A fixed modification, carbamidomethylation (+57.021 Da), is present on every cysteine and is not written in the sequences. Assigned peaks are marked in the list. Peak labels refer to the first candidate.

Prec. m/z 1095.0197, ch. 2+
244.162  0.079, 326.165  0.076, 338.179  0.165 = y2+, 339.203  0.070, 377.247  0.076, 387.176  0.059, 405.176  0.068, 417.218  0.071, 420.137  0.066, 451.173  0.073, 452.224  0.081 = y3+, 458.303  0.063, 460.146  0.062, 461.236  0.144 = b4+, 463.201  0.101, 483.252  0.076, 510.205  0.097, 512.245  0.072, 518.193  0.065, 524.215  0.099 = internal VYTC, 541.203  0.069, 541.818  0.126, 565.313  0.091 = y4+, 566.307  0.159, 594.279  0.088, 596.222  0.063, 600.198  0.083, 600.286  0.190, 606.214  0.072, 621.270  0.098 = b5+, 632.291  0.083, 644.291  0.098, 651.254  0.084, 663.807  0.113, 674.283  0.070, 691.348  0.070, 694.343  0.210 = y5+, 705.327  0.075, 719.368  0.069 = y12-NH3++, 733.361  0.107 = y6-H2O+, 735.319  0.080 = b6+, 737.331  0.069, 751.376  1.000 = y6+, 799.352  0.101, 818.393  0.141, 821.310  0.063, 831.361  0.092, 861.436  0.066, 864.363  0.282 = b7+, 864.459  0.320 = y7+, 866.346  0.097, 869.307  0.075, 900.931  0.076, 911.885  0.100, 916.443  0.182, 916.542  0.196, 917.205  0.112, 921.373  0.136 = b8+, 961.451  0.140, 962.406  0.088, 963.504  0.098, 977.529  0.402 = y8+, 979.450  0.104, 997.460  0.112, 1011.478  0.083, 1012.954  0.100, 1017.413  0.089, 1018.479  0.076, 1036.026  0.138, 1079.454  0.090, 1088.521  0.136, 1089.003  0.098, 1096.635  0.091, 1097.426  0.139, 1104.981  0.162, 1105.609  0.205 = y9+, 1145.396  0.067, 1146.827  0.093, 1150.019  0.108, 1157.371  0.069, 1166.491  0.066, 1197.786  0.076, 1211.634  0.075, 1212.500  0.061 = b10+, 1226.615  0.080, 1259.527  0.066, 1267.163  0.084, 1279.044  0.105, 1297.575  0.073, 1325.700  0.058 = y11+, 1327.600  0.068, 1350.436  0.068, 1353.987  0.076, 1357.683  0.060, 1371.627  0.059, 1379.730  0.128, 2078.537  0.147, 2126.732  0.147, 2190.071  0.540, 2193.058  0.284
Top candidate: (+26)-AVYTCNEGYQLLGEINYR
Conf.: high, 90%
Runners-up: none
Modified residues: an acetaldehyde adduct on the N-terminus | Error: -0.5 ppm | Share of listed intensity explained: 30% | Backbone bonds with an ion: 13 of 17 | Protein's organism: Homo sapiens | Neutral mass: 2188.025 Da

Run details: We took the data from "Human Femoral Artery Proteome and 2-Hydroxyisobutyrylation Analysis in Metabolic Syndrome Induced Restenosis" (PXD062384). The sample material stems from Homo sapiens. Protease: trypsin. Instrument: timsTOF Pro. Fragments with a clear isotope pattern were recalculated as singly charged ions.